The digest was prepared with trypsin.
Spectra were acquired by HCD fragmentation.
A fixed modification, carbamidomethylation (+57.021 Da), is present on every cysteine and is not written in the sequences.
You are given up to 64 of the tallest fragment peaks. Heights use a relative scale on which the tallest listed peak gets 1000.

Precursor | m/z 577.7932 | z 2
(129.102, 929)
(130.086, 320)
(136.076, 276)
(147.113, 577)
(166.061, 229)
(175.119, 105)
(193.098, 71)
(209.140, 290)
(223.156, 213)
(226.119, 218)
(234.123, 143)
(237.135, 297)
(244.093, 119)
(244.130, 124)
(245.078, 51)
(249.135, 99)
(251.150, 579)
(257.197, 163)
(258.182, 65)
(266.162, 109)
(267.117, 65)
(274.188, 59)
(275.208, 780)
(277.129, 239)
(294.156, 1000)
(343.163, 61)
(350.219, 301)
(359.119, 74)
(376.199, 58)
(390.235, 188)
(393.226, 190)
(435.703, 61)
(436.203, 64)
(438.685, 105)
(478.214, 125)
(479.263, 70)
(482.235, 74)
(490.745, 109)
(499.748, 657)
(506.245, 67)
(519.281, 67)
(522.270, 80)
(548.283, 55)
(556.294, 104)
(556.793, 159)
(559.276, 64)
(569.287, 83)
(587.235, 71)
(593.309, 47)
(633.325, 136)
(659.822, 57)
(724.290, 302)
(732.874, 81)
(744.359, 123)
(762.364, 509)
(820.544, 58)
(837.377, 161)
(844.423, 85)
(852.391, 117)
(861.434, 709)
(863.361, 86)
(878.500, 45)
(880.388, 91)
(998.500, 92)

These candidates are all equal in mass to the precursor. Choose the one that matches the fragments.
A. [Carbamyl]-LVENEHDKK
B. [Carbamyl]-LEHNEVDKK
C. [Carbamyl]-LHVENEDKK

(C)

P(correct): 99%
Annotation: 147.113 = y1; 275.208 = y2; 390.235 = y3; 519.281 = y4; 633.325 = y5; 762.364 = y6; 861.434 = y7; 998.500 = y8; 499.748 = y8^2+; 294.156 = b2; 393.226 = b3; 522.270 = b4; 880.388 = b7; 130.086 = y1-17; 257.197 = y2-18; 258.182 = y2-17; 744.359 = y6-18; 490.745 = y8-18^2+; 863.361 = b7-17; 129.102 = a1; 266.162 = a2; 852.391 = a7; 569.287 = precursor-17^2+; 209.140 = int HV-28; 237.135 = int HV; 244.093 = int EN; 244.130 = int DK; 245.078 = int ED; 343.163 = int VEN; 359.119 = int NED